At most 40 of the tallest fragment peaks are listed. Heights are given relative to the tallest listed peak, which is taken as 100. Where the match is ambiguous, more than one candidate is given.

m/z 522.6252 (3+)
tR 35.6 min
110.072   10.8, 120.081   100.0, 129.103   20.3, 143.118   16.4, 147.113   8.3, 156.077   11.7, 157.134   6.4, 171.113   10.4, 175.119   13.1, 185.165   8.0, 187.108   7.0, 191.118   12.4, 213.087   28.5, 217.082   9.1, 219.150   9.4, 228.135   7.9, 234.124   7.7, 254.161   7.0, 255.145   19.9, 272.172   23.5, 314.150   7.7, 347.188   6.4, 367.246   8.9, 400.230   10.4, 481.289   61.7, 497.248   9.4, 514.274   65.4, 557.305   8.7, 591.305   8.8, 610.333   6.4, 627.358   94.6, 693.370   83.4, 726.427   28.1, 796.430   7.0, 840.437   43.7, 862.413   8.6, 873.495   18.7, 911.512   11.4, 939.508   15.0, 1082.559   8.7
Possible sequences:
1) RPLNPDFVLNQPR - secure, 99%
Chemical formula: C70H112N22O19; Calculated mass: 1564.8474 Da; Share of listed intensity explained: 79%; Cleavages seen: 10 of 12; Residues whose order the peaks leave open: R1-P2, P5-D6
Marked peaks: 120.081 imm. F, 175.119 y1, 213.087 internal-PD, 228.135 internal-LN, 254.161 b2, 255.145 y2-17, 272.172 y2, 347.188 b6^2+, 367.246 b3, 400.230 y3, 481.289 b4, 497.248 y4-17, 514.274 y4, 591.305 y10-18^2+, 610.333 y5-17, 627.358 y5, 693.370 b6, 726.427 y6, 840.437 b7, 873.495 y7, 911.512 a8, 939.508 b8

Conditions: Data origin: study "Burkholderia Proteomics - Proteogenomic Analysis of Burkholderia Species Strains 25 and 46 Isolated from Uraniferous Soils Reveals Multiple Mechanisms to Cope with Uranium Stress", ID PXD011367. Taxonomy: Burkholderia sp. H5.7(2011). The sample was digested using trypsin. Instrument: Q Exactive.